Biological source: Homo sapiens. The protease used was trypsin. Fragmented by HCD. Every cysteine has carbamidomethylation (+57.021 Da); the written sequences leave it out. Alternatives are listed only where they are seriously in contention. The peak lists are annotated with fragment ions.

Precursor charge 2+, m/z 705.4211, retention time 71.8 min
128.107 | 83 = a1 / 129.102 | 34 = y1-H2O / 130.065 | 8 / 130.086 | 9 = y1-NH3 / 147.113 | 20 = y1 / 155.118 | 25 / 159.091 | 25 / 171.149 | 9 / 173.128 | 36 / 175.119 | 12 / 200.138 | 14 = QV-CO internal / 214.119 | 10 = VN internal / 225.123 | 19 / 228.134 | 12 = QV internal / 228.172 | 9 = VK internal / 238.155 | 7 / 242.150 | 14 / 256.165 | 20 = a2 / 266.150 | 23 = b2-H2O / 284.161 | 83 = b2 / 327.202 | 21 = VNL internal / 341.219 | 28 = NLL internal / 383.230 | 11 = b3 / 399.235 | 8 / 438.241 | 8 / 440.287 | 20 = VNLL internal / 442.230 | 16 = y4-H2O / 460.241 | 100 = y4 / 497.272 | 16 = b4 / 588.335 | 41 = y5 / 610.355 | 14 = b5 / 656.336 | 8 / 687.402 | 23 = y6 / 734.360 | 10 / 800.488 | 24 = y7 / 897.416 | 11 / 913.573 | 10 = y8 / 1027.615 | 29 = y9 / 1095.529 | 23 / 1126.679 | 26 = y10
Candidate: [Acetyl]-LQVNLLVKPSEK (confidence 99%)
Modified residues: acetylation on the N-terminus | Chemical formula: C64H112N16O19 | Theoretical neutral mass: 1408.8290 Da | Precursor mass error: -0.9 ppm | Backbone bonds with an ion: 8 of 11 | Species: Homo sapiens | Order taken from the database: L1-Q2, P9-E11